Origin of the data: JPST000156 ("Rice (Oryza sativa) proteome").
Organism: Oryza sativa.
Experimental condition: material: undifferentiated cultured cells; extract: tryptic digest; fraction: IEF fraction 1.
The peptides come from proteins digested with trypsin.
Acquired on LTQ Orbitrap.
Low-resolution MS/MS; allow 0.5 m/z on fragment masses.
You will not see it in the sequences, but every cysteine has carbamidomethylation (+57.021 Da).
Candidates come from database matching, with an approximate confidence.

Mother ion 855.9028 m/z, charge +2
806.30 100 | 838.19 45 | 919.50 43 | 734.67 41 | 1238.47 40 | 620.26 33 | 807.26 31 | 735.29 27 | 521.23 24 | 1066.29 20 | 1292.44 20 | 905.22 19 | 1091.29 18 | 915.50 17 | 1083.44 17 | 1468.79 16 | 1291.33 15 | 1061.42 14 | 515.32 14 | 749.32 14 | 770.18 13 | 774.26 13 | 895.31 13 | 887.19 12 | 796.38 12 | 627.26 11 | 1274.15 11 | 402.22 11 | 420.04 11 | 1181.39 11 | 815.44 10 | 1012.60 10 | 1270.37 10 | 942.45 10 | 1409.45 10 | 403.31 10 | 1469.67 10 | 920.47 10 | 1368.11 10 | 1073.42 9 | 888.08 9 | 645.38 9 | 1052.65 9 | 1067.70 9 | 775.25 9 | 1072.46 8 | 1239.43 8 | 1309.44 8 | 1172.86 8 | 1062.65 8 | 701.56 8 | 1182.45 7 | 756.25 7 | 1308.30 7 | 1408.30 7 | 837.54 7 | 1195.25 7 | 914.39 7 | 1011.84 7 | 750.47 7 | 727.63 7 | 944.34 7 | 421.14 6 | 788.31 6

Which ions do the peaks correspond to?
420.04 y4; 521.23 y5; 620.26 y6; 627.26 b6-H2O; 645.38 b6; 734.67 y14(2+); 749.32 y7; 750.47 y7 isotope; 774.26 b7-H2O; 788.31 y8-H2O; 806.30 y8; 807.26 y8 isotope; 887.19 b8-H2O; 905.22 b8; 919.50 y9; 920.47 y9 isotope; 944.34 b9-H2O; 1066.29 y10; 1073.42 b10-H2O; 1091.29 b10; 1181.39 y11; 1182.45 y11 isotope; 1238.47 y12; 1239.43 y12 isotope; 1291.33 b12; 1468.79 y14; 1469.67 y14 isotope

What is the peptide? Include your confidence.
EITEGDFLGEVTGSEK, probability 99%

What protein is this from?
tRNA synthetase, putative, expressed (LOC_Os11g39140, Q2R1H7), residues 207 to 222 (shared; other genes: 2).